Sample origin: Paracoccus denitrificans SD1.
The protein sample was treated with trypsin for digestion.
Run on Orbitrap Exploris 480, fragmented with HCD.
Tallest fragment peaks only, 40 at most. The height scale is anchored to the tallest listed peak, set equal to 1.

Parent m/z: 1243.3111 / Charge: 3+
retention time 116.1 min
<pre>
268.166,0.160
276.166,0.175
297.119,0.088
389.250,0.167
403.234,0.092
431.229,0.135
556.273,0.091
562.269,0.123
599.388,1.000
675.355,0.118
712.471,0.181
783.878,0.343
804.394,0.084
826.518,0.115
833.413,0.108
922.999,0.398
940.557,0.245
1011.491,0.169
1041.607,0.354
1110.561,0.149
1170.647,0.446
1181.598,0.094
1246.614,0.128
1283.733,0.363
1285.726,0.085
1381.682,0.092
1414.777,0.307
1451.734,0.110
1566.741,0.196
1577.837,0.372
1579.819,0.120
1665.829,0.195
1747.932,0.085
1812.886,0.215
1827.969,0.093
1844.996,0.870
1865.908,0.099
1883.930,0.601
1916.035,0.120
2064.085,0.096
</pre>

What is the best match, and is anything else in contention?
EGQAAVFIHEGQLADVFAPGLYMLETNNLPILTR 0.99

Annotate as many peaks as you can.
[(599.388, "y_5"), (1844.996, "y_16"), (1883.930, "b_18"), (1170.647, "y_10"), (922.999, "y_16++"), (1577.837, "y_13"), (1283.733, "y_11"), (1041.607, "y_9"), (783.878, "b_15++"), (1414.777, "y_12"), (940.557, "y_8"), (1812.886, "b_17"), (1566.741, "b_15"), (1665.829, "b_16"), (712.471, "y_6"), (276.166, "y_2"), (389.250, "y_3"), (268.166, "int(PGL)"), (431.229, "int(PGLY)"), (562.269, "int(PGLYM)"), (1916.035, "y_17"), (675.355, "int(PGLYML)"), (826.518, "y_7"), (1451.734, "b_14"), (833.413, "b_16++"), (1865.908, "b_18-H2O"), (1827.969, "y_16-NH3"), (556.273, "b_6"), (297.119, "b_3-H2O"), (1747.932, "y_15")]

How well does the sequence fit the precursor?
The calculated m/z is 1243.3099, so the error is +0.9 ppm.